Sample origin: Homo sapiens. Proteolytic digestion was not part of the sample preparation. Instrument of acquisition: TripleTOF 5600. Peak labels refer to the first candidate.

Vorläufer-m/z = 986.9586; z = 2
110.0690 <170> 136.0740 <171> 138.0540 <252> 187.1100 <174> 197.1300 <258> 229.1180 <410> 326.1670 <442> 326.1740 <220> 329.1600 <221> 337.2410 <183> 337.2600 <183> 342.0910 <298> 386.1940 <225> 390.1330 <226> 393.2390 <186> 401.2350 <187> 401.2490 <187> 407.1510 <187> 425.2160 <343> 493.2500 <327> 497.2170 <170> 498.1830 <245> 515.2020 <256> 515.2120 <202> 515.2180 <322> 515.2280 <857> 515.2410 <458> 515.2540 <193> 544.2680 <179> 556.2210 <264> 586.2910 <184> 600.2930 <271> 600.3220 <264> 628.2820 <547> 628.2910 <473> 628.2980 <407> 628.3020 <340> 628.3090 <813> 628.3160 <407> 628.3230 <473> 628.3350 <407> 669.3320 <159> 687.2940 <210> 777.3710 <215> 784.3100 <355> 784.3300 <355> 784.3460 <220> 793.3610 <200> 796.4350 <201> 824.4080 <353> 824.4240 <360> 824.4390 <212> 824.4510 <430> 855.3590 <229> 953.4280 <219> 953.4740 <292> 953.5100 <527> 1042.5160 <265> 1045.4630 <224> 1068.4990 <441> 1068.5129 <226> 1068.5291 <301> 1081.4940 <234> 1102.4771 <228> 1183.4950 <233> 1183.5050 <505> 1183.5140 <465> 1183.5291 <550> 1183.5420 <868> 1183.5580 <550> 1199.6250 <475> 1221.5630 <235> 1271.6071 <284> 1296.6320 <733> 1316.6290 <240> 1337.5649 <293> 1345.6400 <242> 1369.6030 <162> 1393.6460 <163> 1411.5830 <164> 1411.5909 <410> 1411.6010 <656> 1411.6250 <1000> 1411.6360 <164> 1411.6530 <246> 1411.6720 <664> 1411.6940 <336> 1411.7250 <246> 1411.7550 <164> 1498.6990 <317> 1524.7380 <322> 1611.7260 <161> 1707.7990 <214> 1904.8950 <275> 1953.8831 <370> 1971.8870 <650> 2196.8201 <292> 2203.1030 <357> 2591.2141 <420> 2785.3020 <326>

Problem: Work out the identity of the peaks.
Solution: 1345.6400 (y12), 329.1600 (b3 +GRD), 515.2180 (b5 +GE), 628.3020 (b6 +L), 824.4240 (b8 +PV), 953.4740 (b9 +E), 1068.4990 (b10 +D), 1183.5291 (b11 +D), 1296.6320 (b12 +I), 1411.6360 (b13 +D), 1524.7380 (b14 +L), 1611.7260 (b15 +S), 229.1180 (y2-H2O), 544.2680 (y5-H2O), 497.2170 (b5-H2O), 498.1830 (b5-NH3), 1393.6460 (b13-H2O), 855.3590 (b16-NH3 2+), 796.4350 (a8)

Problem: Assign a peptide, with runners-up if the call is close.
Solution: GRDGELPVEDDIDLSDVE
How sure: very strong

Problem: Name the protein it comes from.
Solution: Protein disulfide-isomerase A6 (PDIA6, Q15084), residues 414 to 431.

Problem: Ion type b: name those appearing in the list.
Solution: b3, b5, b6, b8, b9, b10, b11, b12, b13, b14 and b15.

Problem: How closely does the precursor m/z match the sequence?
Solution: Calc. m/z 986.9527, error +5.9 ppm.

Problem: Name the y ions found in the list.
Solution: y12.